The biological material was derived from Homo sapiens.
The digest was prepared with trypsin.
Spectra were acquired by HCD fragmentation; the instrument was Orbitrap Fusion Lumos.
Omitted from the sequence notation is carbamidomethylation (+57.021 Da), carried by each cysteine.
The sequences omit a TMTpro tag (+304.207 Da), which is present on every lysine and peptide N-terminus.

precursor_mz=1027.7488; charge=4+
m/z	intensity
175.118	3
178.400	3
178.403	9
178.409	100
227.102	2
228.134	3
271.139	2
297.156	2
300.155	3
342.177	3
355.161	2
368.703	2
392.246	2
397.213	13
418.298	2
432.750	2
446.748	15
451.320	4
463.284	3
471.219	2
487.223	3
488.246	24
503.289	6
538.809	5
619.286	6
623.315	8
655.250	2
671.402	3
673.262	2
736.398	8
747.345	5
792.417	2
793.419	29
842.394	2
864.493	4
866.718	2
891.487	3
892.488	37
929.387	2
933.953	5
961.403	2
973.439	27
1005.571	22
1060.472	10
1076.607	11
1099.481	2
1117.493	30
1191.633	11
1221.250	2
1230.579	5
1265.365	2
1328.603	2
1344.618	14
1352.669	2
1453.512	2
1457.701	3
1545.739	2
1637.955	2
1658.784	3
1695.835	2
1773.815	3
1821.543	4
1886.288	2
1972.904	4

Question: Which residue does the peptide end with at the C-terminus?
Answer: That is arginine (R).

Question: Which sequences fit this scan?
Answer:
  SACLGVLADCGSSINGVAVGAADNSINLGSPEQMPSER (99%)

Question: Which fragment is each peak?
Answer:
b6+	892.49
y10+	1117.49
b5+	793.42
y8+	973.44
y4+	488.25
b7+	1005.57
y12+	1344.62
b9+	1191.63
b8+	1076.61
y9+	1060.47
b3+	623.32
b4+	736.40
y5+	619.29
y11+	1230.58
y6+	747.35
y19+	1972.90
a6+	864.49
y13+	1457.70
y1+	175.12
internal LAD	300.16
y16+	1773.82
y15+	1658.78
internal IN	228.13
b2+	463.28
y8++	487.22
internal NGVA	342.18
internal PEQ	355.16
internal NGV	271.14
y10-H2O+	1099.48
b1+	392.25
internal PE	227.10
b14+	1695.84
y4-NH3+	471.22

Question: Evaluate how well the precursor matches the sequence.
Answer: Error +0.7 ppm vs. calculated m/z 1027.7481.